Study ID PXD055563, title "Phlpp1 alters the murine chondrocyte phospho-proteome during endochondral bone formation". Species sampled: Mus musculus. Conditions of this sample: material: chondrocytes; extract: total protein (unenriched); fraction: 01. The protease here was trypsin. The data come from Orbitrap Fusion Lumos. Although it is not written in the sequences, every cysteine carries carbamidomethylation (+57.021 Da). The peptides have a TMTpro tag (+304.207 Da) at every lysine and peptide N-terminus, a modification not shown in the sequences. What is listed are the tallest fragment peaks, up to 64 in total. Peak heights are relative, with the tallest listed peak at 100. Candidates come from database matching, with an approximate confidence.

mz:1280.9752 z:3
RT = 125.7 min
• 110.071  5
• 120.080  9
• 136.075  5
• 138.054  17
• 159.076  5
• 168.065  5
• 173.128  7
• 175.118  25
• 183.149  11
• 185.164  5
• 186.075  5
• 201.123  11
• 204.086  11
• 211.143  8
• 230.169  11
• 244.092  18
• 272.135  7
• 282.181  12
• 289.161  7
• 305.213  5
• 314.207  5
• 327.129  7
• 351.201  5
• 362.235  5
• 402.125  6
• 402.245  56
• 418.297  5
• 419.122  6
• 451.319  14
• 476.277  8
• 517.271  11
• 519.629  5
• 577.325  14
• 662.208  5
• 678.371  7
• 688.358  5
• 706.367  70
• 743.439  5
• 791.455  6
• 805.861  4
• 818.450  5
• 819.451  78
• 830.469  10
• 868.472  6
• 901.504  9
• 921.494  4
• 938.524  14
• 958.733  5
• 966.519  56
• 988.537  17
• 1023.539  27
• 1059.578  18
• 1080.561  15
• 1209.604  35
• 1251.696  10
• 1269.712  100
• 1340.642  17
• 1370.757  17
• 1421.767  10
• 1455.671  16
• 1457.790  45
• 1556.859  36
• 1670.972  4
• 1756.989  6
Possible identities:
- GNTELFGGEMDGDNETLSIVSTPLASASLLDINR 0.99
Modifications: only the fixed ones
Monoisotopic mass: 3839.9060 Da
Mass error: -0.6 ppm
Cleavages seen: 25 of 33
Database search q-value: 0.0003
Protein's organism: Mus musculus
Observed mass: 3839.904 Da
Residues whose order the peaks leave open: G12-L17, S18-I19, P23-L24
Peak annotations: [(1269.71, "y(12)"), (819.45, "b(5)"), (706.37, "b(4)"), (966.52, "b(6)"), (402.25, "y(3)"), (1457.79, "y(14)"), (1556.86, "y(15)"), (1209.60, "b(9)"), (1023.54, "b(7)"), (175.12, "y(1)"), (244.09, "internal NE"), (1059.58, "y(10)"), (1340.64, "b(10)"), (1370.76, "y(13)"), (988.54, "y(9)"), (1455.67, "b(11)"), (1080.56, "b(8)"), (577.33, "b(3)"), (938.52, "a(6)"), (282.18, "internal PLA"), (183.15, "internal PL-CO"), (201.12, "internal LS"), (517.27, "y(4)"), (1251.70, "y(12)-H2O"), (830.47, "y(7)"), (901.50, "y(8)"), (120.08, "Imm-F"), (211.14, "internal PL"), (476.28, "b(2)"), (678.37, "a(4)"), (173.13, "internal LS-CO"), (289.16, "y(2)"), (272.14, "y(2)-NH3"), (1756.99, "y(17)"), (791.46, "a(5)"), (402.13, "internal DGDN"), (419.12, "internal MDGD"), (688.36, "b(4)-H2O"), (314.21, "internal LSI"), (305.21, "whole tag"), (362.24, "b(1)"), (743.44, "y(6)"), (159.08, "internal AS")]